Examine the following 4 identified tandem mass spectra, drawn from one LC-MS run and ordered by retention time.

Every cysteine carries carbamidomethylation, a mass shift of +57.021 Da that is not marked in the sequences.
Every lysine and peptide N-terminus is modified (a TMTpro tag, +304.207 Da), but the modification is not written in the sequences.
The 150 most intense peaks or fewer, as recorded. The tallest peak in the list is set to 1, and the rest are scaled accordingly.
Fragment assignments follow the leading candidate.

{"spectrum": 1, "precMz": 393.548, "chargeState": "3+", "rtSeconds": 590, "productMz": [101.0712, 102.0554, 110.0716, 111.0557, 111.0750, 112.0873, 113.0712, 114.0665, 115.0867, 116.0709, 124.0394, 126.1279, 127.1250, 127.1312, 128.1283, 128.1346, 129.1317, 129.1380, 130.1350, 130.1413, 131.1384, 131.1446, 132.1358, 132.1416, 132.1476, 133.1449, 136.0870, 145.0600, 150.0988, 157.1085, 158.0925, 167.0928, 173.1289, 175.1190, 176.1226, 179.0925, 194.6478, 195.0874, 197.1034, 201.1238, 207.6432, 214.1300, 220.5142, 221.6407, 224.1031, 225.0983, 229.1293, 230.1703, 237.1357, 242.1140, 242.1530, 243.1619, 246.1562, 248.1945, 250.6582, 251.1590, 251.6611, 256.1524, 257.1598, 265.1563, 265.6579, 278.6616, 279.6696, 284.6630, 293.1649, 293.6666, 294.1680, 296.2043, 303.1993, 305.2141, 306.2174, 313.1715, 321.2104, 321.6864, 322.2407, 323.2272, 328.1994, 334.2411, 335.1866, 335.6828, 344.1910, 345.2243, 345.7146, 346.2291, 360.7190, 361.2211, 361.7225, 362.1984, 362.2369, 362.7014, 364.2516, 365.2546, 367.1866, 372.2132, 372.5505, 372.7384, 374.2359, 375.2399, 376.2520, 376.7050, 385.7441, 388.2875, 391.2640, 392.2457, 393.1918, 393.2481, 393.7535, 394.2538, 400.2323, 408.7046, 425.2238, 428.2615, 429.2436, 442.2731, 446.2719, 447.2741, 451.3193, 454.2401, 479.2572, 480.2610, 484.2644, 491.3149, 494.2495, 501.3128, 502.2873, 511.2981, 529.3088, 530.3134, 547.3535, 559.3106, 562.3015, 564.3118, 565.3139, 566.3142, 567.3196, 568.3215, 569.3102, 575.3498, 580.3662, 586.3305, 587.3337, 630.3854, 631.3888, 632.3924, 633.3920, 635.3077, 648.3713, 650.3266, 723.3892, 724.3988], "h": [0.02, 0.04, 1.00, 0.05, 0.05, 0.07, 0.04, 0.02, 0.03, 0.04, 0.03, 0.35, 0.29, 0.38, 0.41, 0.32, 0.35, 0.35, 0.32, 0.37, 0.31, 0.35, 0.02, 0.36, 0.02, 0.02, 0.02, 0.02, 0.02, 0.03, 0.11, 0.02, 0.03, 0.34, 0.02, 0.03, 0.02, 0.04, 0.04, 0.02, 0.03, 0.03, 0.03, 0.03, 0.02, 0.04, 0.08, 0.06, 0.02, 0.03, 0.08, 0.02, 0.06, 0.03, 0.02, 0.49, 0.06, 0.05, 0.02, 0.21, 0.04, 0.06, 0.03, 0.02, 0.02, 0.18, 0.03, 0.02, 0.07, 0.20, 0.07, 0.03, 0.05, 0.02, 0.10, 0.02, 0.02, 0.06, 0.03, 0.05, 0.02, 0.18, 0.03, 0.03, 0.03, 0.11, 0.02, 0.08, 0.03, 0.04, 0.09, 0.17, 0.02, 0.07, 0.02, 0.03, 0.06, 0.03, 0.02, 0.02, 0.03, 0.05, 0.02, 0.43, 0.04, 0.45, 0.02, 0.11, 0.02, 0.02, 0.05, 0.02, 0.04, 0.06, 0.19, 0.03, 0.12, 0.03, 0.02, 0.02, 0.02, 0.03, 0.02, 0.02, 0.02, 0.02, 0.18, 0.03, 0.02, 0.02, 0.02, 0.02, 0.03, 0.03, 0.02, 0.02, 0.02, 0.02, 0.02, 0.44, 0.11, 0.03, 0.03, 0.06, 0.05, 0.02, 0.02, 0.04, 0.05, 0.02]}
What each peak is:
| m/z | ion |
|---|---|
| 175.1190 | y1 +R |
| 246.1562 | y2 +A |
| 345.2243 | y3 +V |
| 446.2719 | y4 +T |
| 650.3266 | y6 +GM(ox) |
| 529.3088 | b2 +SH |
| 265.1563 | b2(2+) |
| 586.3305 | b3 +G |
| 293.6666 | b3(2+) |
| 367.1866 | b4(2+) +M(ox) |
| 157.1085 | y1-18 |
| 158.0925 | y1-17 |
| 229.1293 | y2-17 |
| 328.1994 | y3-17 |
| 428.2615 | y4-18 |
| 429.2436 | y4-17 |
| 723.3892 | y7-64 |
| 511.2981 | b2-18 |
| 256.1524 | b2-18(2+) |
| 568.3215 | b3-18 |
| 284.6630 | b3-18(2+) |
| 408.7046 | b5-18(2+) |
| 364.2516 | a1 |
| 501.3128 | a2 |
| 372.2132 | prec-64(3+) |
| 167.0928 | int HG-28 |
| 173.1289 | int TV-28 |
| 195.0874 | int HG |
| 201.1238 | int TV |
| 110.0716 | Imm-H |
| 112.0873 | Imm-R-17 |
| 305.2141 | whole tag |
| 126.1279 | reporter |
| 127.1250 | reporter |
| 127.1312 | reporter |
| 128.1283 | reporter |
| 128.1346 | reporter |
| 129.1317 | reporter |
| 129.1380 | reporter |
| 130.1350 | reporter |
| 130.1413 | reporter |
| 131.1384 | reporter |
| 131.1446 | reporter |
| 132.1358 | reporter |
| 132.1416 | reporter |
| 132.1476 | reporter |
| 133.1449 | reporter |
| 111.0750 | Imm-H+i |
| 176.1226 | y1+i |
| 265.6579 | b2(2+)+i |
| 294.1680 | b3(2+)+i |
| 306.2174 | whole tag+i |
| 346.2291 | y3+i |
| 372.5505 | prec-64(3+)+i |
| 447.2741 | y4+i |
| 530.3134 | b2+i |
| 587.3337 | b3+i |
| 724.3988 | y7-64+i |
Best hit: SHGM(ox)TVAR
Conf.: 0.99
Theoretical neutral mass: 1177.6198 Da
Share of listed intensity explained: 65%
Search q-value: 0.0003
Neutral mass: 1177.622 Da
Residues the ladder does not order: S1-H2

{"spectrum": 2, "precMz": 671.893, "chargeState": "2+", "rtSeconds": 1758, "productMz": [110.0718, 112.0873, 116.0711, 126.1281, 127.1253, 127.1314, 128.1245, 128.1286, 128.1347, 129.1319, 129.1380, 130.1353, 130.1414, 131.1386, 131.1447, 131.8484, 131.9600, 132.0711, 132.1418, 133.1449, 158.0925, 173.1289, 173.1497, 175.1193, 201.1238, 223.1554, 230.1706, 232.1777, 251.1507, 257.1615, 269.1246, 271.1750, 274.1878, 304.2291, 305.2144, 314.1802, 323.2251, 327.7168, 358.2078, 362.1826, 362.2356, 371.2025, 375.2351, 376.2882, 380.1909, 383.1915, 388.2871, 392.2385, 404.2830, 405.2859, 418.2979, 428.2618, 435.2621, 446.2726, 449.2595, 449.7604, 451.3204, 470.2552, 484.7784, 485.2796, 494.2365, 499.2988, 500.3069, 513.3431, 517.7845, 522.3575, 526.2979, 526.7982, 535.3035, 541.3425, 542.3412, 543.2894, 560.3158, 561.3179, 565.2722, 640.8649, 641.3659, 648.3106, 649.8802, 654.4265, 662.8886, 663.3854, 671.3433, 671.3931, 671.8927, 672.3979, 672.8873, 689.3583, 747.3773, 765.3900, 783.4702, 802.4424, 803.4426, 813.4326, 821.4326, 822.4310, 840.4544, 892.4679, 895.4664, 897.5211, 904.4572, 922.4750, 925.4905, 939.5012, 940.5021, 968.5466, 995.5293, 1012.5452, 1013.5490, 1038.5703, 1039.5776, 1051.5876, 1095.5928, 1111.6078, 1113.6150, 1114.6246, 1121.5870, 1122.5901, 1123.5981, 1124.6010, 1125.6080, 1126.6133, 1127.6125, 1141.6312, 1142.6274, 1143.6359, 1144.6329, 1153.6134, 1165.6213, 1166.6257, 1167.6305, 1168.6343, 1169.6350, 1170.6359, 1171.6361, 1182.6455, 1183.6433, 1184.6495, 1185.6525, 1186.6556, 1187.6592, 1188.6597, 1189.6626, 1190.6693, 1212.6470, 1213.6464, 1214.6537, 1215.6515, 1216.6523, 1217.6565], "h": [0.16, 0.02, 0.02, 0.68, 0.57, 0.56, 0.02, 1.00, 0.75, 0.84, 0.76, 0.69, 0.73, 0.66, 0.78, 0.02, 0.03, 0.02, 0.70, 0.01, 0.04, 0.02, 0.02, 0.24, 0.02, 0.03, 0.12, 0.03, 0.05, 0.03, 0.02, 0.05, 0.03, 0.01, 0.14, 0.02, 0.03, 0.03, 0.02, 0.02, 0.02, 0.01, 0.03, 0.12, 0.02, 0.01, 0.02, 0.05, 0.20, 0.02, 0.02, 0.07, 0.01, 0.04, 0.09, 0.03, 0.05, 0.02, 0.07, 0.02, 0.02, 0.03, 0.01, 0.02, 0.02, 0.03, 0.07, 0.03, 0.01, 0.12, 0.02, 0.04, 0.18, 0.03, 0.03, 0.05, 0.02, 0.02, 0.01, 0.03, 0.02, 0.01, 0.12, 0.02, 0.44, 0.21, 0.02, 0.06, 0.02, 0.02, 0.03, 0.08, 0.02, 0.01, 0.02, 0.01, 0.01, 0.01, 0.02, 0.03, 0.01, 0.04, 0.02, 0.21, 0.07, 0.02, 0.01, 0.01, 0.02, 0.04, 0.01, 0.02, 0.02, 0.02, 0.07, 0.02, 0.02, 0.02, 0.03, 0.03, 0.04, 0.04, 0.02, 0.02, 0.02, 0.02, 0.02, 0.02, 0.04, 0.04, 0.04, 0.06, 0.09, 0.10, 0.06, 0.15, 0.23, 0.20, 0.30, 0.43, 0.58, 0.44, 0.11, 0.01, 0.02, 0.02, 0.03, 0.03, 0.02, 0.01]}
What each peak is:
| m/z | ion |
|---|---|
| 175.1193 | y1 +R |
| 274.1878 | y2 +V |
| 375.2351 | y3 +T |
| 446.2726 | y4 +A |
| 560.3158 | y5 +N |
| 689.3583 | y6 +E |
| 802.4424 | y7 +L |
| 939.5012 | y8 +H |
| 470.2552 | y8(2+) |
| 404.2830 | b1 +V |
| 541.3425 | b2 +H |
| 654.4265 | b3 +L |
| 783.4702 | b4 +E |
| 392.2385 | b4(2+) |
| 449.2595 | b5(2+) +N |
| 968.5466 | b6 +A |
| 484.7784 | b6(2+) |
| 535.3035 | b7(2+) +T |
| 158.0925 | y1-17 |
| 257.1615 | y2-17 |
| 358.2078 | y3-17 |
| 428.2618 | y4-18 |
| 543.2894 | y5-17 |
| 922.4750 | y8-17 |
| 1051.5876 | b7-18 |
| 526.2979 | b7-18(2+) |
| 376.2882 | a1 |
| 513.3431 | a2 |
| 662.8886 | prec-18(2+) |
| 671.8927 | prec(2+) |
| 362.1826 | int HLE-18 |
| 380.1909 | int HLE |
| 494.2365 | int HLEN |
| 110.0718 | Imm-H |
| 112.0873 | Imm-R-17 |
| 305.2144 | whole tag |
| 126.1281 | reporter |
| 127.1253 | reporter |
| 127.1314 | reporter |
| 128.1245 | reporter |
| 128.1286 | reporter |
| 128.1347 | reporter |
| 129.1319 | reporter |
| 129.1380 | reporter |
| 130.1353 | reporter |
| 130.1414 | reporter |
| 131.1386 | reporter |
| 131.1447 | reporter |
| 132.1418 | reporter |
| 133.1449 | reporter |
| 405.2859 | b1+i |
| 449.7604 | b5(2+)+i |
| 485.2796 | b6(2+)+i |
| 526.7982 | b7-18(2+)+i |
| 542.3412 | b2+i |
| 561.3179 | y5+i |
| 663.3854 | prec-18(2+)+i |
| 672.3979 | prec(2+)+i |
| 803.4426 | y7+i |
| 940.5021 | y8+i |
Best hit: VHLENATVR
Conf.: 0.99
Theoretical neutral mass: 1341.7689 Da
Share of listed intensity explained: 71%
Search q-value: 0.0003
Neutral mass: 1341.771 Da
Residues the ladder does not order: none

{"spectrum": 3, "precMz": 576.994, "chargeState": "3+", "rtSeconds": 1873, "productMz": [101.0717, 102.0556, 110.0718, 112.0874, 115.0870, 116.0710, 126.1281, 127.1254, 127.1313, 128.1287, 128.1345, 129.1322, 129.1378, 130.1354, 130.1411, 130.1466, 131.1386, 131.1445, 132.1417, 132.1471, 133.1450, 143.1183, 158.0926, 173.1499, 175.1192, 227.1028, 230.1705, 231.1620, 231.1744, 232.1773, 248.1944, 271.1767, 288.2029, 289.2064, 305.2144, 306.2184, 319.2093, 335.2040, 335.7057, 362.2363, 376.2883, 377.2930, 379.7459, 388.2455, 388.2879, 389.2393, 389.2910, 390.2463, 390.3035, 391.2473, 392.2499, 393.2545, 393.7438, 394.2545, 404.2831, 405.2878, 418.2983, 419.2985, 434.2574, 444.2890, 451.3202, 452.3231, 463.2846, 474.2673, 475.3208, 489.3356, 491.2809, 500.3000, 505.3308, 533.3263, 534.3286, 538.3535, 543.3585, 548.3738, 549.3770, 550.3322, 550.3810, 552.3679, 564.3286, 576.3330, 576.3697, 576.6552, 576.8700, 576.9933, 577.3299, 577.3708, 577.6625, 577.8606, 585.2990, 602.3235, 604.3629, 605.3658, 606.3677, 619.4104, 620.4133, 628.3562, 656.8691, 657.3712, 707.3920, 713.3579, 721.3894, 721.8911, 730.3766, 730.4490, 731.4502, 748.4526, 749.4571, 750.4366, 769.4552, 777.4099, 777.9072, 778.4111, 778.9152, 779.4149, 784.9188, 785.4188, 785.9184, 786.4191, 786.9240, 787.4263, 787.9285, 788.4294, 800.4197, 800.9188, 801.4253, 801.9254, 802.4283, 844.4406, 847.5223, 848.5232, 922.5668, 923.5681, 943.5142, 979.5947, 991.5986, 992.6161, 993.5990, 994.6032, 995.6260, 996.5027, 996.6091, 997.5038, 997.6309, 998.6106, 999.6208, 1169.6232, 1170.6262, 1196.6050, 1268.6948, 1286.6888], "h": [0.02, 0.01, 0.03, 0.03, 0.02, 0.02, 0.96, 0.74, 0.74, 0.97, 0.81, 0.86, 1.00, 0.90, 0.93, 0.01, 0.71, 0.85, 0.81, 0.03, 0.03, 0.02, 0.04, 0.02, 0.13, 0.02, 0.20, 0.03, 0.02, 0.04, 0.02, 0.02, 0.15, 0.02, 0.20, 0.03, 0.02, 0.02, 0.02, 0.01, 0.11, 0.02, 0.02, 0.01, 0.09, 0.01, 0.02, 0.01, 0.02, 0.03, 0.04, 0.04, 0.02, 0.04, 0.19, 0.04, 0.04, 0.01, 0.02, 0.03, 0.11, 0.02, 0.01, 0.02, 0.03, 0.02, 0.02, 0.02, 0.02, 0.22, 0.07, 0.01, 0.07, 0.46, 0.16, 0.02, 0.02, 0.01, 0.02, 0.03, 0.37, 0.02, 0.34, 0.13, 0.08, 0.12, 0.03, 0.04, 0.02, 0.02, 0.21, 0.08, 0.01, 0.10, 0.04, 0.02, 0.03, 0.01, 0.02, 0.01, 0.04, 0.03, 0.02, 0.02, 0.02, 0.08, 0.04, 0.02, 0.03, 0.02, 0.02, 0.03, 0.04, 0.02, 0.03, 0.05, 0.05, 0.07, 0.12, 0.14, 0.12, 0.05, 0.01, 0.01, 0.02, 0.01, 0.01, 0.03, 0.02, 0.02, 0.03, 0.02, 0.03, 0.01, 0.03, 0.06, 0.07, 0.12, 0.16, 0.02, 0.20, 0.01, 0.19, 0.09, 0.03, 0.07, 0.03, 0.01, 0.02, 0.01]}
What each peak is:
| m/z | ion |
|---|---|
| 175.1192 | y1 +R |
| 288.2029 | y2 +I |
| 474.2673 | y4 +GE |
| 602.3235 | y5 +Q |
| 585.2990 | y10(2+) |
| 231.1620 | b1(2+) +R |
| 393.7438 | b4(2+) +VPE |
| 500.3000 | b6(2+) +VN |
| 564.3286 | b7(2+) +Q |
| 628.3562 | b8(2+) +Q |
| 656.8691 | b9(2+) +G |
| 721.3894 | b10(2+) +E |
| 158.0926 | y1-17 |
| 271.1767 | y2-17 |
| 713.3579 | y6-17 |
| 543.3585 | b2-17 |
| 769.4552 | b4-17 |
| 576.9933 | prec(3+) |
| 101.0717 | Imm-Q |
| 102.0556 | Imm-E |
| 112.0874 | Imm-R-17 |
| 305.2144 | whole tag |
| 126.1281 | reporter |
| 127.1254 | reporter |
| 127.1313 | reporter |
| 128.1287 | reporter |
| 128.1345 | reporter |
| 129.1322 | reporter |
| 129.1378 | reporter |
| 130.1354 | reporter |
| 130.1411 | reporter |
| 130.1466 | reporter |
| 131.1386 | reporter |
| 131.1445 | reporter |
| 132.1417 | reporter |
| 132.1471 | reporter |
| 133.1450 | reporter |
| 289.2064 | y2+i |
| 306.2184 | whole tag+i |
| 577.3299 | prec(3+)+i |
| 577.6625 | prec(3+)+2i |
| 657.3712 | b9(2+)+i |
| 721.8911 | b10(2+)+i |
Best hit: RVPEVNQQGEIR
Conf.: 0.90
Theoretical neutral mass: 1727.9603 Da
Share of listed intensity explained: 65%
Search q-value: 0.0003
Neutral mass: 1727.960 Da
Residues the ladder does not order: P3-E4, V5-N6

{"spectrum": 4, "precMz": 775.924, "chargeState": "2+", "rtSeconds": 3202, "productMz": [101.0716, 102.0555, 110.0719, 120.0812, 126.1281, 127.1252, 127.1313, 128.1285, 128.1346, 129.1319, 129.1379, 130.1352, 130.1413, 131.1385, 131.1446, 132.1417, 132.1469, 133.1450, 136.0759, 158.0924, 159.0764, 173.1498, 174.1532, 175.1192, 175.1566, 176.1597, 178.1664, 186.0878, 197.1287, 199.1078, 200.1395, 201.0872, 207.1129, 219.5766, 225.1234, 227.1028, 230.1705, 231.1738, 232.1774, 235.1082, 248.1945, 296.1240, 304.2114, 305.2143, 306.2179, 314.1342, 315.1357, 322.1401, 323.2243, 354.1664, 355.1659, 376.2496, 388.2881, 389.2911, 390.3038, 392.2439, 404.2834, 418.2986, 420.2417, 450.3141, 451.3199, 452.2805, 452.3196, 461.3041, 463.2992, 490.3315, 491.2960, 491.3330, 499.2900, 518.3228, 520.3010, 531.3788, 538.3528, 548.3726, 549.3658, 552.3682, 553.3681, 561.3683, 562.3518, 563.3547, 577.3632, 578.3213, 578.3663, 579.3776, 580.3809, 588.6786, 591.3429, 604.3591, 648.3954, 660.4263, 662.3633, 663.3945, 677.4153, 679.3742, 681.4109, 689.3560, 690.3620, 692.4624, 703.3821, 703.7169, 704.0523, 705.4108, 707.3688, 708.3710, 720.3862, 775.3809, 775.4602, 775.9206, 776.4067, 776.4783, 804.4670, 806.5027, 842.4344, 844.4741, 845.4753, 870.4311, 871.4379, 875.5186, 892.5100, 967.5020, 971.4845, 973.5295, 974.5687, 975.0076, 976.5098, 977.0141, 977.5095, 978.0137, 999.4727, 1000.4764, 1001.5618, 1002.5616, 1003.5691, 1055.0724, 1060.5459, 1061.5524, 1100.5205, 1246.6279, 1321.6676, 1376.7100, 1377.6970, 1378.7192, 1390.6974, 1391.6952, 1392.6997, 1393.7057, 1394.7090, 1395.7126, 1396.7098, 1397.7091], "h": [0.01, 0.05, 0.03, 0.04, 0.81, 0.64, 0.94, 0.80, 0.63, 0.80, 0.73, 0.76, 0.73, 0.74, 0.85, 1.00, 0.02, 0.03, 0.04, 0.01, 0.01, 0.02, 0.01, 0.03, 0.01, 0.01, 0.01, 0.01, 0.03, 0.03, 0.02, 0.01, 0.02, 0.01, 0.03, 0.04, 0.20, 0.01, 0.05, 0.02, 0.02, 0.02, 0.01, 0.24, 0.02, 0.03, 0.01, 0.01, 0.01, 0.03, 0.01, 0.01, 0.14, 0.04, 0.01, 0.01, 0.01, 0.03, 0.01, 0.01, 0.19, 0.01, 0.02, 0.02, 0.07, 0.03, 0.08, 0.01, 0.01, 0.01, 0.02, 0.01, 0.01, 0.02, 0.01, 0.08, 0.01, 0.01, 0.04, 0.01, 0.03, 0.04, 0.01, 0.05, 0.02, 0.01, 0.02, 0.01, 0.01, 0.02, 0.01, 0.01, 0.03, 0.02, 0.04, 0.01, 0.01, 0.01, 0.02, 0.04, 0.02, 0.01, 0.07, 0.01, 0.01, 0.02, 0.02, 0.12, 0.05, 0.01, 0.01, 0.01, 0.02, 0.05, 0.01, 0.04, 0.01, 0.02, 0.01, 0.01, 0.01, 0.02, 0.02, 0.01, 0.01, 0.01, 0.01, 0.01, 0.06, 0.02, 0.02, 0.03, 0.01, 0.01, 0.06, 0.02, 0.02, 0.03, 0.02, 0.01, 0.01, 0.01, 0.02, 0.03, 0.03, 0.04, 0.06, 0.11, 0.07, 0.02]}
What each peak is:
| m/z | ion |
|---|---|
| 451.3199 | y1 +K |
| 552.3682 | y2 +T |
| 681.4109 | y3 +E |
| 844.4741 | y4 +Y |
| 1060.5459 | y6 +SE |
| 491.2960 | b1 +W |
| 578.3213 | b2 +S |
| 707.3688 | b3 +E |
| 870.4311 | b4 +Y |
| 999.4727 | b5 +E |
| 1100.5205 | b6 +T |
| 663.3945 | y3-18 |
| 689.3560 | b3-18 |
| 463.2992 | a1 |
| 679.3742 | a3 |
| 842.4344 | a4 |
| 971.4845 | a5 |
| 775.9206 | prec(2+) |
| 102.0555 | Imm-E |
| 136.0759 | Imm-Y |
| 305.2143 | whole tag |
| 126.1281 | reporter |
| 127.1252 | reporter |
| 127.1313 | reporter |
| 128.1285 | reporter |
| 128.1346 | reporter |
| 129.1319 | reporter |
| 129.1379 | reporter |
| 130.1352 | reporter |
| 130.1413 | reporter |
| 131.1385 | reporter |
| 131.1446 | reporter |
| 132.1417 | reporter |
| 132.1469 | reporter |
| 133.1450 | reporter |
| 306.2179 | whole tag+i |
| 452.3196 | y1+i |
| 553.3681 | y2+i |
| 690.3620 | b3-18+i |
| 708.3710 | b3+i |
| 845.4753 | y4+i |
| 871.4379 | b4+i |
| 1000.4764 | b5+i |
| 1061.5524 | y6+i |
Best hit: WSEYETK
Conf.: 0.99
Theoretical neutral mass: 1549.8274 Da
Share of listed intensity explained: 81%
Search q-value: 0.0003
Neutral mass: 1549.833 Da
Residues the ladder does not order: none

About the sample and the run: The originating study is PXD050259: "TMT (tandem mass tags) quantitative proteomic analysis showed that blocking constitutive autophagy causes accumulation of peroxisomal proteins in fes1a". The biological material was derived from Arabidopsis thaliana. Experimental condition: material: seedlings; medium: MS solid medium. Digested with trypsin. The peptide ions were fragmented by HCD; the mass spectrometer was Q Exactive HF.